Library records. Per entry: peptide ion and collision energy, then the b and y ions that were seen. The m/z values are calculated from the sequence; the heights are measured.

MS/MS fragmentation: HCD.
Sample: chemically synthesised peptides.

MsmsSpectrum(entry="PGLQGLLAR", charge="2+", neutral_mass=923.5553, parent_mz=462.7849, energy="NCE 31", peaks={827.510: (100, "y8"), 529.346: (83, "y5"), 657.404: (69, "y6"), 155.081: (62, "b2"), 770.488: (34, "y7"), 268.166: (29, "b3"), 396.224: (14, "b4"), 175.119: (11, "y1"), 359.240: (11, "y3"), 472.324: (8, "y4"), 246.156: (7, "y2"), 385.748: (3, "y7++"), 566.330: (3, "b6"), 329.206: (2, "y6++"), 453.246: (2, "b5"), 679.414: (1, "b7")})

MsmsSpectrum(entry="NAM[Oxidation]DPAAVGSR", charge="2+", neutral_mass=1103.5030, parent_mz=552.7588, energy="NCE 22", peaks={657.368: (100, "y7"), 772.395: (71, "y8"), 460.219: (55, "y9++"), 319.172: (54, "y3"), 448.150: (49, "b4"), 919.430: (49, "y9"), 495.737: (35, "y10++"), 333.123: (30, "b3"), 186.087: (29, "b2"), 418.241: (26, "y4"), 786.345: (22, "b8"), 489.278: (12, "y5"), 687.277: (11, "b7"), 329.188: (7, "y7++"), 560.315: (6, "y6"), 616.240: (5, "b6"), 175.119: (3, "y1"), 262.151: (3, "y2"), 930.399: (2, "b10")})

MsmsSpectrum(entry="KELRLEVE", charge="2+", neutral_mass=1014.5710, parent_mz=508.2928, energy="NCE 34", peaks={887.483: (100, "y7"), 148.060: (93, "y1"), 758.441: (73, "y6"), 385.232: (52, "b6++"), 769.457: (46, "b6"), 434.766: (45, "b7++"), 247.129: (33, "y2"), 868.525: (14, "b7"), 371.229: (12, "b3"), 645.357: (12, "y5"), 527.330: (7, "b4"), 258.145: (6, "b2"), 640.414: (5, "b5"), 264.169: (1, "b4++"), 320.711: (1, "b5++")})